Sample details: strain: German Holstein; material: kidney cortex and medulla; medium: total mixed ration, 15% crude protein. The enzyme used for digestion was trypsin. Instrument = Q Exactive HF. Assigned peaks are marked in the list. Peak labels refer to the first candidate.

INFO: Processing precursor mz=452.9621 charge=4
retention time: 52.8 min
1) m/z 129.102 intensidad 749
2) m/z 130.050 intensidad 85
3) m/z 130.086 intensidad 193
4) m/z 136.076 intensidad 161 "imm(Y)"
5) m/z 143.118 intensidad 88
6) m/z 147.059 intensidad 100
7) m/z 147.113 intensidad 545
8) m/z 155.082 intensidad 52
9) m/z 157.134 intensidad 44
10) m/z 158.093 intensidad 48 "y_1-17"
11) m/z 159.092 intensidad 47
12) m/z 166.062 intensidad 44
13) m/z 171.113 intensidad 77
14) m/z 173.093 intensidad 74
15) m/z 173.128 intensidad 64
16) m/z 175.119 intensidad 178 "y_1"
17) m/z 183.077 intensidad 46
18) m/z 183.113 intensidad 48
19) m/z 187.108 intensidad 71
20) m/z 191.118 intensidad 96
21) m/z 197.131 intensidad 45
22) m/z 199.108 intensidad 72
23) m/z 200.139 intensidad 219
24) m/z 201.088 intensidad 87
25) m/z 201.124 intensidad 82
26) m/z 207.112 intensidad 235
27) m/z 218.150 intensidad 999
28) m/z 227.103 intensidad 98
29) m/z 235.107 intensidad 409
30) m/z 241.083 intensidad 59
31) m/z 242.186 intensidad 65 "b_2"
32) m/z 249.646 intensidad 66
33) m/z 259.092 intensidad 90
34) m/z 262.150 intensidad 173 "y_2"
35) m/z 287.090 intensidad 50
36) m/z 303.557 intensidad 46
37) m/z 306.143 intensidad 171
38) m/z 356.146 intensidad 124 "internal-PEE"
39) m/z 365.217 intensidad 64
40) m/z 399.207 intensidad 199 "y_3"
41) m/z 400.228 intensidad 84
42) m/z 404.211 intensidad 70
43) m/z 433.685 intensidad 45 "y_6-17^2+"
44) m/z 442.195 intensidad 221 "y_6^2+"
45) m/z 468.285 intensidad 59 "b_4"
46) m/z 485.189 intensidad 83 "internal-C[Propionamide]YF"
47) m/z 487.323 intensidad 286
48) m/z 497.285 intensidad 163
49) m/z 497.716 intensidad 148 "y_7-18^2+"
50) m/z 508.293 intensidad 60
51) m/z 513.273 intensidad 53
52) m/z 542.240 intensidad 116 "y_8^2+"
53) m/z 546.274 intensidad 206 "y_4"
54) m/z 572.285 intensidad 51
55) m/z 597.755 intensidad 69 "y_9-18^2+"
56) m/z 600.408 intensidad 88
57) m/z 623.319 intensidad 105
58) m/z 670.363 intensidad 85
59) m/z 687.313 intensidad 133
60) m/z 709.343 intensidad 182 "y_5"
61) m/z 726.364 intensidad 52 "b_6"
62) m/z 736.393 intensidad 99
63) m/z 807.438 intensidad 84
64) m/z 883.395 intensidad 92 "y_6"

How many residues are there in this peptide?
Residue count: 14.

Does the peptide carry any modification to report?
Affirmative: propionamide on C9.

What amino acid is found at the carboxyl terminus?
The residue is arginine (R).

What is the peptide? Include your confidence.
KLPEEEAEC[Propionamide]YFHSR
How sure: almost certain

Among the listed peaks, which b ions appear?
b2, b4 and b6.

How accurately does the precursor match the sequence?
Theoretical m/z = 452.9623, thus error = -0.4 ppm.

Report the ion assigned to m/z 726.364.
m/z 726.364: b_6, the first 6 residues (KLPEEE), charge 1+.